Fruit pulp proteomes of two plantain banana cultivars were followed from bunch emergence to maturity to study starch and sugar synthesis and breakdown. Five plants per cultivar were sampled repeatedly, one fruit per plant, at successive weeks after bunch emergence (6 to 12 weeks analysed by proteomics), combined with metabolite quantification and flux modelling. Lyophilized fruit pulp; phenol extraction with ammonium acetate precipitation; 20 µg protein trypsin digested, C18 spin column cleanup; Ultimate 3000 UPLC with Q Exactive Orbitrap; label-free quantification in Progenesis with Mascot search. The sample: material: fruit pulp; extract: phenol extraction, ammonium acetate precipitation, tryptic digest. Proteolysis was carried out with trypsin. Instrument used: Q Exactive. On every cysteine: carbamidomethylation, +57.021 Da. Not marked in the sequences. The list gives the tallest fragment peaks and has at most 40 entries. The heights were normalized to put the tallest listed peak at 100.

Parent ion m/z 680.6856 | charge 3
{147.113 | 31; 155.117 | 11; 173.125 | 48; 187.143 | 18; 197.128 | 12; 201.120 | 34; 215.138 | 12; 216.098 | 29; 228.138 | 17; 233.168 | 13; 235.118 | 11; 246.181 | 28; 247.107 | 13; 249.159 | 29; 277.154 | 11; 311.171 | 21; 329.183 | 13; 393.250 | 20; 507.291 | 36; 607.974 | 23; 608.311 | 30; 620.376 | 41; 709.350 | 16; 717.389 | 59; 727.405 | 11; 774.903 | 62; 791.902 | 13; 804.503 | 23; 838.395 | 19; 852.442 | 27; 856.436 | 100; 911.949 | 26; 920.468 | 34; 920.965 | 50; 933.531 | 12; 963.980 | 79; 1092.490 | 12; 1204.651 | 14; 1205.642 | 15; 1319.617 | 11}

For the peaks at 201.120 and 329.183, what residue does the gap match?
Gap 128.063: glutamine (Q), residue mass 128.059.

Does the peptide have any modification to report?
No, none.

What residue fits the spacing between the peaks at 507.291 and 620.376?
Subtraction gives 113.085, which matches the residue mass of leucine or isoleucine (L/I) (113.084).

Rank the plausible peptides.
LSQYDGDRTAEAIINFVK
Est. probability: 0.99

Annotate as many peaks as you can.
856.436: y15++, 963.980: y17++, 774.903: y14++, 717.389: y13++, 920.965: y16++ M+1, 620.376: y5+, 507.291: y4+, 201.120: b2+, 920.468: y16++, 147.113: y1+, 216.098: internal SQ, 246.181: y2+, 911.949: y16-NH3++, 804.503: y7+, 311.171: b3-H2O+, 393.250: y3+, 329.183: b3+, 933.531: y8+, 197.128: y3++

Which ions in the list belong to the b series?
b2 and b3.

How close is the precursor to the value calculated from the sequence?
Using the theoretical m/z of 680.6847, one obtains an error of +1.3 ppm.

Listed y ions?
y1, y2, y3, y4, y5, y7, y8, y13, y14, y15, y16 and y17.